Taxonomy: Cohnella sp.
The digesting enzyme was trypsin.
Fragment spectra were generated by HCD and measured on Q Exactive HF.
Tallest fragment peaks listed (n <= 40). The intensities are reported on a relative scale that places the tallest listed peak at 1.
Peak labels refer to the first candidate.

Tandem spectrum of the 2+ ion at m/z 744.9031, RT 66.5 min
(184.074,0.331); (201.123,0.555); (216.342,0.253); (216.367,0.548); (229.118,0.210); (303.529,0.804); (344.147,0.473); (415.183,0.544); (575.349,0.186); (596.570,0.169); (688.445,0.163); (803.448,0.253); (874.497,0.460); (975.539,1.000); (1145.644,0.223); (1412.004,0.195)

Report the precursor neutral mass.
The calculation (m/z − 1.00728) × 2 returns 1487.792 Da.

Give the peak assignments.
975.539 is y9, 201.123 is a2, 415.183 is b4, 344.147 is b3, 874.497 is y8, 803.448 is y7, 1145.644 is y11, 229.118 is b2, 575.349 is y5, 688.445 is y6

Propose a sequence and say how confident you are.
DIDAVTADISSLLR (confidence 0.99)

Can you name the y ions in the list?
y5, y6, y7, y8, y9 and y11.

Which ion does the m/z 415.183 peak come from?
That peak, m/z 415.183, is b4: the first 4 residues (DIDA), charge 1+.

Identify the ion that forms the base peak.
m/z 975.539 = y9; the last 9 residues (TADISSLLR), charge 1+.